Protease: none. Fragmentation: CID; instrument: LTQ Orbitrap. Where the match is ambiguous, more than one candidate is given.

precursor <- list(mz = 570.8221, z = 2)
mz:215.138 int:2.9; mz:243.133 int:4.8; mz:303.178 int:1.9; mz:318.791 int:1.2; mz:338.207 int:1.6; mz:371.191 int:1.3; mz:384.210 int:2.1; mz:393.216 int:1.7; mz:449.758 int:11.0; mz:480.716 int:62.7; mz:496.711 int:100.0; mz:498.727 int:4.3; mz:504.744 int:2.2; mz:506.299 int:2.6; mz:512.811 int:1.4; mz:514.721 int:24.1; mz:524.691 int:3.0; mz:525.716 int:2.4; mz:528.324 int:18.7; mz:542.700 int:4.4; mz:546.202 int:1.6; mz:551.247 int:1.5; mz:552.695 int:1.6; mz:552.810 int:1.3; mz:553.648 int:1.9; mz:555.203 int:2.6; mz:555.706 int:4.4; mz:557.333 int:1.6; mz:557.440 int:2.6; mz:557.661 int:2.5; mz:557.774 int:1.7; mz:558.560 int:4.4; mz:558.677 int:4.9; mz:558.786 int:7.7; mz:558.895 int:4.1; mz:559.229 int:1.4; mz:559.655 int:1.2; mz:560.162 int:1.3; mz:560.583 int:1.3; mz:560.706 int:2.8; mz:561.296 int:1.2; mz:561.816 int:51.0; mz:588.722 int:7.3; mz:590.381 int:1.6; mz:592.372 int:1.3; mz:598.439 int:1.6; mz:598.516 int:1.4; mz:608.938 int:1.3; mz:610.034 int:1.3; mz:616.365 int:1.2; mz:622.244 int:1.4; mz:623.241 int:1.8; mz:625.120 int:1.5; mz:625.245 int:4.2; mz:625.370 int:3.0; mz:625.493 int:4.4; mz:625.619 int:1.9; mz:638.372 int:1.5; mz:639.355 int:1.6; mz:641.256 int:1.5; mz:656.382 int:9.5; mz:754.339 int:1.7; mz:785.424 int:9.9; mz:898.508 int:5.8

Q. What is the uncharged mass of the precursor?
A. Mass (neutral) 1139.630 Da, computed as (m/z − 1.00728) × 2.

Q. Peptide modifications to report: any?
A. Nope.

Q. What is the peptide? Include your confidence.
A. EIIEQPKQR, 0.99

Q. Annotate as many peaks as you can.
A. 215.138 [a2]; 243.133 [b2]; 303.178 [y2]; 338.207 [b3-H2O]; 371.191 [int IEQ]; 384.210 [y6-H2O²⁺]; 393.216 [y6²⁺]; 449.758 [y7²⁺]; 506.299 [y8²⁺]; 528.324 [y4]; 561.816 [prec-H2O²⁺]; 639.355 [y5-NH3]; 656.382 [y5]; 785.424 [y6]; 898.508 [y7]

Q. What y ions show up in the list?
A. y2, y4, y5, y6, y7 and y8.

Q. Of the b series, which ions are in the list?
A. b2.

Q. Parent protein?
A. Transcription factor p65 (RELA, Q04206), residues 22 to 30.

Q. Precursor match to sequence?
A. Taking 570.8222 as the calculated m/z, the error equals -0.2 ppm.